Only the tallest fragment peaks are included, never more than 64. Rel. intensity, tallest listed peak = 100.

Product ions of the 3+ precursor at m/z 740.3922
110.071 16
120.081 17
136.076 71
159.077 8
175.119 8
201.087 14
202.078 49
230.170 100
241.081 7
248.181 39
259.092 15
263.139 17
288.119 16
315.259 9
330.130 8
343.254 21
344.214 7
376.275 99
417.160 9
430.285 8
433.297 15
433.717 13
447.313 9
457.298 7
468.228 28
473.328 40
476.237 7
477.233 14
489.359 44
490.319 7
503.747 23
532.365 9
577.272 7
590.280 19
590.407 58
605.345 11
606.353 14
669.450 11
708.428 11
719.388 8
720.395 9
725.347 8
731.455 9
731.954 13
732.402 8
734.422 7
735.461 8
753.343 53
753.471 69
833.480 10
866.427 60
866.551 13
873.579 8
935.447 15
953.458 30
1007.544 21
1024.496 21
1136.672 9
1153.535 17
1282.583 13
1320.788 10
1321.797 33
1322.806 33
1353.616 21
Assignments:
y1	376.275
y2	489.359
y3	590.407
y4	753.471
y5	866.551
b2	476.237
b3	590.280
b4	753.343
b5	866.427
b6	953.458
b7	1024.496
b8	1153.535
b9	1282.583
b10	1353.616
y4-H2O	735.461
b6-H2O	935.447
a4	725.347
internal SA	159.077
internal AE	201.087
internal EE-H2O	241.081
internal EE	259.092
internal SAE	288.119
internal AEE	330.130
internal SAEE	417.160
internal EAIY	477.233
Y immonium	136.076
intact tag	230.170
Potential peptides:
- [TMT6plex]-MN[Deamidated]NYISAEEAIYTIK[TMT6plex] (strong)
Chemical formula: C94[13C]8H161N19[15N]2O31S
Calculated mass: 2218.1597 Da
Intensity explained: 59%
Bonds covered: 13 of 14
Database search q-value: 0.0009
Protein: Acetyl-CoA hydrolase/transferase family protein (EU348_15525, A0A411DQA6)
Observed mass: 2218.155 Da

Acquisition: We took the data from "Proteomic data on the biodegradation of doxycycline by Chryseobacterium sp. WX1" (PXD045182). Species: Chryseobacterium sp. P567. Conditions of this sample: strain: WX1; material: cells; time: 24 h; medium: doxycycline degradation medium. The protease here was trypsin. The fragmentation method was HCD, and the measurements were made on Orbitrap Exploris 480.